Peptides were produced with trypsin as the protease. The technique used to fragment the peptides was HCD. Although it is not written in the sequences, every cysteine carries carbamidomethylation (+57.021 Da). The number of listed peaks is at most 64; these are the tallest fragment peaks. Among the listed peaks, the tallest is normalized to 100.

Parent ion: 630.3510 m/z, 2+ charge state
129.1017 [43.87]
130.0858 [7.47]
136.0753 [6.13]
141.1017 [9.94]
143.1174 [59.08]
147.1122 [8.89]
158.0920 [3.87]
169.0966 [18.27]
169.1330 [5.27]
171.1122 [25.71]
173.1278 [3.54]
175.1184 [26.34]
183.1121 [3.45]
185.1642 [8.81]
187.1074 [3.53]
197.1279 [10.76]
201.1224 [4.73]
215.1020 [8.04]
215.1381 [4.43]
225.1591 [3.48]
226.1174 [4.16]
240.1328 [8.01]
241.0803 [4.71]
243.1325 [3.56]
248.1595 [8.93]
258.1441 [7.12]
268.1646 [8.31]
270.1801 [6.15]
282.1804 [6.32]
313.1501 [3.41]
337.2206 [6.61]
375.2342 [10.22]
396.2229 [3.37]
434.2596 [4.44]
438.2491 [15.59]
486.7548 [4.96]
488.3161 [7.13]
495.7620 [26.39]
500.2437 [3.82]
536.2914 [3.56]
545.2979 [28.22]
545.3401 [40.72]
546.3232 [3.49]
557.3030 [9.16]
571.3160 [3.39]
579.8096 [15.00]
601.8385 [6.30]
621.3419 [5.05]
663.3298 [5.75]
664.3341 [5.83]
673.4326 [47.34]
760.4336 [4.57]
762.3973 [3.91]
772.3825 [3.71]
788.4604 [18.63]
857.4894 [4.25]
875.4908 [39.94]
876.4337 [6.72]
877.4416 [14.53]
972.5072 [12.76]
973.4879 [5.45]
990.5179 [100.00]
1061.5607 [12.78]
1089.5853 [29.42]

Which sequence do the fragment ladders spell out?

Neutral mass 1258.687 Da (precursor m/z 630.3510, 2+).

y series, C-terminal residue first, counted from water plus a proton (19.018):
y1 175.1184: +156.1006 = R
y3 375.2342: +200.1158 = a gap that fits L/I + S, or T + V (order open)
y4 488.3161: +113.0819 = L/I
y5 545.3401: +57.0240 = G
y6 673.4326: +128.0925 = K
y7 788.4604: +115.0278 = D
y8 875.4908: +87.0304 = S
y9 990.5179: +115.0271 = D
y10 1089.5853: +99.0674 = V
From the final y ion to the full peptide (MH+): 170.11 = a gap that fits A + V, or G + L/I (order open)

b ions: N-terminus first, starting mass one proton (1.007):
b2 171.1122: +170.1049 = a gap that fits A + V, or G + L/I (order open)
b3 270.1801: +99.0679 = V
b ion 772.3825: +502.2024 = a gap, not read here

Putting the steps together: [170.1049 Da]VDSDKGL[200.1158 Da]R. This is not a full sequence. Leu and Ile weigh the same, so both are written L.

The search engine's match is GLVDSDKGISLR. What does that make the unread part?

The gap of 170.1049 is GL, calculated 170.106.
The gap of 200.1158 is SL, calculated 200.116.
Total: 1258.688 Da calculated, 1258.687 Da from the precursor.

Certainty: firm, 99%
Ions assigned:
175.12  y1
375.23  y3
488.32  y4
545.34  y5
673.43  y6
337.22  y6^2
788.46  y7
875.49  y8
438.25  y8^2
990.52  y9
495.76  y9^2
1089.59  y10
545.30  y10^2
601.84  y11^2
171.11  b2
270.18  b3
772.38  b8
486.75  b10^2
158.09  y1-NH3
973.49  y9-NH3
536.29  y10-H2O^2
143.12  a2
621.34  p-H2O^2
173.13  int(IS-CO)
183.11  int(IS-H2O)
187.11  int(VD-CO)
201.12  int(IS)
215.10  int(VD)
240.13  int(GIS-H2O)
258.14  int(GIS)